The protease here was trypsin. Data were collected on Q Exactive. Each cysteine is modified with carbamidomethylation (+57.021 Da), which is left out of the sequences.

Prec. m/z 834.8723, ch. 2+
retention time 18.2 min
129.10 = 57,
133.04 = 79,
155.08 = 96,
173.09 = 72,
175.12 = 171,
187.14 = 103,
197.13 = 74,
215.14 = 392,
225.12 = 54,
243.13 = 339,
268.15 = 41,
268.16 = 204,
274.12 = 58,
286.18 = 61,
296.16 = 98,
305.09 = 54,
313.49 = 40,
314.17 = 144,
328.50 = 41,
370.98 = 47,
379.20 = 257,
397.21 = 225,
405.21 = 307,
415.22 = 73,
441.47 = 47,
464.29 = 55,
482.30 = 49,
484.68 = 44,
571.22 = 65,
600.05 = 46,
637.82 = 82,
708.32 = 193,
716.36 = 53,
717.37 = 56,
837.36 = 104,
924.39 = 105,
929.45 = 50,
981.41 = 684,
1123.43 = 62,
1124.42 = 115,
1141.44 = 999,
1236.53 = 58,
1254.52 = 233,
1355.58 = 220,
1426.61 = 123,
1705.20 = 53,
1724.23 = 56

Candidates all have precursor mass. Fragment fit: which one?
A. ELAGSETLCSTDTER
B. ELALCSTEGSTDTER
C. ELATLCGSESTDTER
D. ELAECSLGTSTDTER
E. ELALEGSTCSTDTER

C
Matched b and y ions by option: 8 for A, 7 for B, 14 for C, 7 for D and 7 for E.

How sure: confident
Peak annotations: 133.04 -> imm C(cam), 155.08 -> internal AT-H2O, 173.09 -> internal AT, 175.12 -> y(1), 215.14 -> a(2), 225.12 -> b(2)-H2O, 243.13 -> b(2), 274.12 -> internal LC, 286.18 -> a(3), 296.16 -> b(3)-H2O, 305.09 -> internal CGS, 314.17 -> b(3), 397.21 -> b(4)-H2O, 405.21 -> y(3), 415.22 -> b(4), 571.22 -> y(10)++, 708.32 -> y(6), 837.36 -> y(7), 924.39 -> y(8), 981.41 -> y(9), 1123.43 -> y(10)-H2O, 1124.42 -> y(10)-NH3, 1141.44 -> y(10), 1236.53 -> y(11)-H2O, 1254.52 -> y(11), 1355.58 -> y(12), 1426.61 -> y(13)